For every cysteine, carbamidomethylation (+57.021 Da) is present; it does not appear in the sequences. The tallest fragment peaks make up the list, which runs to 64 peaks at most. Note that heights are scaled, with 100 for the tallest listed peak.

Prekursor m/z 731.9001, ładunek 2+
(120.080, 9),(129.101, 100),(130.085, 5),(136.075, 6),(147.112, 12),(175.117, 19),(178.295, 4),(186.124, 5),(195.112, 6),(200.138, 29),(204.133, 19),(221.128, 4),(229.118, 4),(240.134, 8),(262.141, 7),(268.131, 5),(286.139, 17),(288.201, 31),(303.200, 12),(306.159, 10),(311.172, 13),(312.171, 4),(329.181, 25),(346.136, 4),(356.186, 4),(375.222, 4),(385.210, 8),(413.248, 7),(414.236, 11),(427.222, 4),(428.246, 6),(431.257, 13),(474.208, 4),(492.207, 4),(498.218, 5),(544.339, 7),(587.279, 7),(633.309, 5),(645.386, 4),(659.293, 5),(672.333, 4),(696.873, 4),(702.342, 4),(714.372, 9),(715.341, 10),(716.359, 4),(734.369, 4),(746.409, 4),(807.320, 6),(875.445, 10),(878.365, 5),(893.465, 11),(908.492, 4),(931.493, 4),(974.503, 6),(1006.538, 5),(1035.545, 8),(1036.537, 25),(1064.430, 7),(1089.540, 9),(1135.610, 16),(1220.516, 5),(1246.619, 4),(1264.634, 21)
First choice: AKEVGADFTIQVGK, 0.99
Modifications: none; Calculated mass: 1461.7827 Da; Error: +2.0 ppm; Matched intensity: 47%; Taxon: Mus musculus; Measured neutral mass: 1461.786 Da
Fragment ions: 120.080 immonium F; 129.101 y1-H2O; 130.085 y1-NH3; 147.112 y1; 186.124 y2-H2O; 200.138 b2; 204.133 y2; 286.139 internal EVG; 303.200 y3; 311.172 b3-H2O; 329.181 b3; 413.248 y4-H2O; 414.236 y4-NH3; 428.246 b4; 431.257 y4; 544.339 y5; 645.386 y6; 1035.545 y10; 1246.619 y12-NH3

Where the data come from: The biological material was derived from Mus musculus. Sample details: material: liver; extract: carbamyl-lysine peptide immunoenrichment. Proteins were subjected to digestion with trypsin. How were the spectra acquired? On Orbitrap Fusion Lumos, using HCD.